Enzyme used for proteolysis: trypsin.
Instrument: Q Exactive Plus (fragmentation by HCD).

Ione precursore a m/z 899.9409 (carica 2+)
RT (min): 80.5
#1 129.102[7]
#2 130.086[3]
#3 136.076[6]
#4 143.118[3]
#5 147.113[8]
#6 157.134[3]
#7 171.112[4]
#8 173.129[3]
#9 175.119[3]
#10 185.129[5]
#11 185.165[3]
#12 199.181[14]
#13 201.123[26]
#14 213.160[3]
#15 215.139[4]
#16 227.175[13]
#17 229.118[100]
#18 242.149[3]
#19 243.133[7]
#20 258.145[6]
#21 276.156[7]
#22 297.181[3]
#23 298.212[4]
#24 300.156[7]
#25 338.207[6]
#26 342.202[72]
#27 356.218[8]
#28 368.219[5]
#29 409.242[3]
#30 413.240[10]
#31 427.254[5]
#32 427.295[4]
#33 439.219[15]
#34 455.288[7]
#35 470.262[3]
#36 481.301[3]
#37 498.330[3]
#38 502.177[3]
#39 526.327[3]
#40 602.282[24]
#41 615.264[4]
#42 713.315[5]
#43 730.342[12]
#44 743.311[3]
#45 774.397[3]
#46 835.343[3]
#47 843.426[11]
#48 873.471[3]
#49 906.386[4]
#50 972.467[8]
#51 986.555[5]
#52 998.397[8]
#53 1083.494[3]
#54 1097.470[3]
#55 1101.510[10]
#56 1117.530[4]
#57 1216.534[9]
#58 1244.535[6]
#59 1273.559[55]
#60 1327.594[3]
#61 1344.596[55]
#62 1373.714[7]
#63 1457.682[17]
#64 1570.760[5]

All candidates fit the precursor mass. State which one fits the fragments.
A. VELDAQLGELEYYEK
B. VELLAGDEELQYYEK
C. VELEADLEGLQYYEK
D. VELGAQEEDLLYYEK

The answer is B. Matches (b and y ions) = 8 for A, 17 for B, 10 for C and 9 for D.

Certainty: very high, 99%
Labelled peaks: y(1)-H2O 129.10, y(1)-NH3 130.09, immonium Y 136.08, y(1) 147.11, internal LA-CO 157.13, internal LA 185.13, internal LL-CO 199.18, a(2) 201.12, internal EL-CO 215.14, internal LL 227.18, b(2) 229.12, internal LQ 242.15, internal EL 243.13, y(2)-H2O 258.15, y(2) 276.16, internal LLA 298.21, internal ELL-H2O 338.21, b(3) 342.20, internal ELL 356.22, internal ELLA 427.25, a(4) 427.30, y(3) 439.22, b(4) 455.29, a(5) 498.33, b(5) 526.33, y(4) 602.28, y(5)-NH3 713.32, y(5) 730.34, y(6) 843.43, y(7) 972.47, y(8)-H2O 1083.49, y(8) 1101.51, y(9) 1216.53, y(10) 1273.56, y(11) 1344.60, y(12) 1457.68, y(13) 1570.76